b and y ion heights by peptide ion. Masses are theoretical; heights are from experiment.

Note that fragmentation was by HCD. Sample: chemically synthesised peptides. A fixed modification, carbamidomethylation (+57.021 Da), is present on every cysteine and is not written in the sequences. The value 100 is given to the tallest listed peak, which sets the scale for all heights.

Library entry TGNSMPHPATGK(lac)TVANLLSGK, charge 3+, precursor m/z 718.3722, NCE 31
702.414,100[y7] 159.076,80[b2] 291.166,77[y3] 902.531,62[y9] 273.119,56[b3] 831.962,48[y16++] 1428.806,47[y14] 801.483,44[y8] 714.906,32[y14++] 998.020,31[y19++]
940.999,31[y18++] 204.134,29[y2] 404.250,29[y4] 147.113,29[y1] 631.377,26[y6] 1026.531,24[y20++] 360.151,23[b4] 931.975,22[b18++] 897.483,16[y17++] 1159.668,15[y11]
517.334,14[y5] 725.304,12[b7] 783.436,12[y15++] 1051.463,11[b11] 491.192,11[b5] 1251.579,11[b12] 1260.716,9[y12] 1331.753,5[y13] 401.245,5[y8++] 1352.626,5[b13]
676.817,4[b13++] 1662.917,4[y16] 994.441,4[b10] 875.433,2[b17++] 551.827,2[y10++] 893.393,1[b9] 363.155,1[b7++] 1102.647,1[y10] 1565.865,1[y15]

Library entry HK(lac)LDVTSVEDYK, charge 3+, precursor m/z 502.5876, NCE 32
566.293,100[b4] 310.176,95[y2] 740.346,70[y6] 665.362,57[b5] 338.182,55[b2] 554.246,45[y4] 653.314,38[y5] 147.113,31[y1] 383.708,28[b6++] 283.650,21[b4++]
425.203,18[y3] 841.394,16[y7] 451.266,13[b3] 766.409,7[b6] 853.441,5[b7] 333.184,4[b5++] 421.201,4[y7++] 327.161,3[y5++] 370.677,3[y6++] 940.462,1[y8]
169.595,1[b2++] 470.735,1[y8++] 684.848,1[y11++] 952.510,1[b8]

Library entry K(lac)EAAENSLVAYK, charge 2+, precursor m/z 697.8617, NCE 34
1065.557,100[y10] 330.166,66[b2] 401.203,64[b3] 381.213,53[y3] 994.520,42[y9] 480.282,32[y4] 923.483,31[y8] 310.176,30[y2] 1194.600,29[y11] 147.113,25[y1]
794.441,21[y7] 680.398,11[y6] 593.366,8[y5] 472.240,7[b4] 802.358,6[b7] 915.442,4[b8] 715.326,3[b6] 601.283,3[b5] 401.682,2[b7++] 543.277,2[b10++]
458.225,2[b8++]